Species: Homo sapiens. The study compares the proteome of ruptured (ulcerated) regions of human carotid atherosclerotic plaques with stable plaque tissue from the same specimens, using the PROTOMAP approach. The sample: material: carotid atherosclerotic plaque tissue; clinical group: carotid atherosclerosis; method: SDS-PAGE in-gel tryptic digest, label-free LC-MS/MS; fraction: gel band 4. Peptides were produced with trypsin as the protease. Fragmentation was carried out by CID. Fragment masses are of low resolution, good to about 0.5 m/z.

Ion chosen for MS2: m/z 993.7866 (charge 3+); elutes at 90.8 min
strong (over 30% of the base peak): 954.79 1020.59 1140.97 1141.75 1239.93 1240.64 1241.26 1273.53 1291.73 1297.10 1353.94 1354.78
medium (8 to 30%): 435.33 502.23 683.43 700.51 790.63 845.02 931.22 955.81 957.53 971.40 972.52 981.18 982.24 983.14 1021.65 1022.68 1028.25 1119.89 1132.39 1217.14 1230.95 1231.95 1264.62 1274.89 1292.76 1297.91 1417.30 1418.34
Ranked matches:
* LC[+57.0215]NNPTPQFGGKDC[+57.0215]VGDVTENQIC[+71.0371]NK (outside chance, 35%)
Neutral mass: 2978.338 Da
Fragment ions: {"y3": 435.33, "b4": 502.23, "b6-NH3": 683.43, "b6": 700.51, "y6": 790.63, "b15++": 845.02, "b17++": 931.22, "y17++": 954.79, "y8": 1020.59, "y8 iso1": 1021.65, "y18++": 1028.25, "y9": 1119.89, "y20++": 1140.97, "y22-H2O++": 1230.95, "y22++": 1239.93, "b23++": 1273.53, "y11": 1291.73, "y11 iso1": 1292.76, "y24++": 1353.94, "b25++": 1417.30}